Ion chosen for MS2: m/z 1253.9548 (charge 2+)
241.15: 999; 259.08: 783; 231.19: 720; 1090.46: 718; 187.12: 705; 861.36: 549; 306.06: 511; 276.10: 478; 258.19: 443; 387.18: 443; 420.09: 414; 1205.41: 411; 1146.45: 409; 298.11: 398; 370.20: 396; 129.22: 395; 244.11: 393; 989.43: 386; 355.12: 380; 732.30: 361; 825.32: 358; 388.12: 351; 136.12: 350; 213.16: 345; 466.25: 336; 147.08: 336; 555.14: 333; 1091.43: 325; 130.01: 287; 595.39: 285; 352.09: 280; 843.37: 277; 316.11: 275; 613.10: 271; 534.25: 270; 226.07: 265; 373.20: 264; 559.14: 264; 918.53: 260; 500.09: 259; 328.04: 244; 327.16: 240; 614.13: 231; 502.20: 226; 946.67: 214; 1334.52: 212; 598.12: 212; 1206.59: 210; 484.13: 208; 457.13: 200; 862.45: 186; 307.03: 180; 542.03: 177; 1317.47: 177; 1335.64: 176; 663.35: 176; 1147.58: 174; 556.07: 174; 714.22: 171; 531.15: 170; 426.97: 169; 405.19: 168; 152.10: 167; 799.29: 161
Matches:
- EEEEGGEGEEEDTKES[Phospho]EEEEK (prob. 99%)
Molecular formula: C94H144N23O55P
Precursor mass error: +1.4 ppm
Share of listed intensity explained: 40%
Species: Mus musculus
Order taken from the database: E3-S16
Peak identities: b2-H2O at 241.15, b2 at 259.08, a2 at 231.19, y9-H3PO4 at 1090.46, y7-H3PO4 at 861.36, y2 at 276.10, b3-H2O at 370.20, y1-H2O at 129.22, y8-H3PO4 at 989.43, y14-H3PO4^2+ at 825.32, y1 at 147.08, y9-H3PO4 isotope at 1091.43, b6-H2O at 613.10, y4 at 534.25, y16-H3PO4^2+ or a9 at 918.53, y11-H3PO4 at 1334.52, y7-H3PO4 isotope at 862.45, y11-H3PO4 isotope at 1335.64, y5 at 663.35, y3 at 405.19, b8-H2O at 799.29

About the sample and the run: The sample comes from Mus musculus. Spectrometer: Orbitrap Fusion Lumos. Low-resolution MS/MS; allow 0.5 m/z on fragment masses.